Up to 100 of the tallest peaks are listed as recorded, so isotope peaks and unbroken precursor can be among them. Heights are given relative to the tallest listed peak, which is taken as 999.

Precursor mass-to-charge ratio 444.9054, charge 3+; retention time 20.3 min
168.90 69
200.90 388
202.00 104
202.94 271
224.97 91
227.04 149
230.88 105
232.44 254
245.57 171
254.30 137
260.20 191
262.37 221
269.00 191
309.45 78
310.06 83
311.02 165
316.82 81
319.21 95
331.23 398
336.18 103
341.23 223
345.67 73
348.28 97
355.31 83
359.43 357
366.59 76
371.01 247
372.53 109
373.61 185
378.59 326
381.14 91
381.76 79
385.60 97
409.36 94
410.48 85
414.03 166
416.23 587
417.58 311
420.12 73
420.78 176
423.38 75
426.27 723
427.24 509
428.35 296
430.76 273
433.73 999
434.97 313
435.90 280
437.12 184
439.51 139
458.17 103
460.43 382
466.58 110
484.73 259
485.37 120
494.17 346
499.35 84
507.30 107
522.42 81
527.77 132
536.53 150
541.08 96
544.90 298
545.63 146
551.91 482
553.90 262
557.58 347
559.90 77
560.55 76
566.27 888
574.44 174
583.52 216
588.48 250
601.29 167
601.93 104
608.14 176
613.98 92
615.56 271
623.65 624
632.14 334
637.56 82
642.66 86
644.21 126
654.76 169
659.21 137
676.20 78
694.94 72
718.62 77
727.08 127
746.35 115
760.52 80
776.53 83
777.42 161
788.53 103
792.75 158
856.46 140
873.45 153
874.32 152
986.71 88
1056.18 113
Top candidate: SDDKGEIQLVTK
P(correct): 90%
Monoisotopic mass: 1331.6933 Da
Mass error: +0.8 ppm
Explained intensity: 20%
Bonds covered: 6 of 11
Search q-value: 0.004
Protein's organism: Acetobacterium wieringae
Observed mass: 1331.694 Da
Residues the ladder does not order: D3-E6, V10-K12
Interpreted peaks:
mz,ion
460.43,y4
588.48,y5 +Q
566.27,y10++
623.65,y11++ +D
202.94,b2 +SD
632.14,b6
316.82,b6++
873.45,b8 +IQ
494.17,b9++ +L
416.23,y7++ or y11+++

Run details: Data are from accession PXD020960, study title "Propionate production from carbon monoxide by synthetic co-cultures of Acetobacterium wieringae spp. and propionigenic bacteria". The study covers Acetobacterium wieringae and Anaerotignum neopropionicum DSM 3847. Conditions of this sample: strain: Acetobacterium wieringae strain JM + Anaerotignum neopropionicum DSM 3847; material: cell pellet; treatment: carbon monoxide with 20 mM acetate; medium: basal medium with 1 mM formate, 0.1 g/L yeast extract, 20 mM acetate, CO/N2/CO2 (50:30:20) headspace; time: day 15; extract: SDS lysate, in-gel trypsin digest; fraction: gel slice 1. Protease used: trypsin. Instrument: LTQ Orbitrap (fragmentation by CID). Low-resolution MS/MS; allow 0.5 m/z on fragment masses.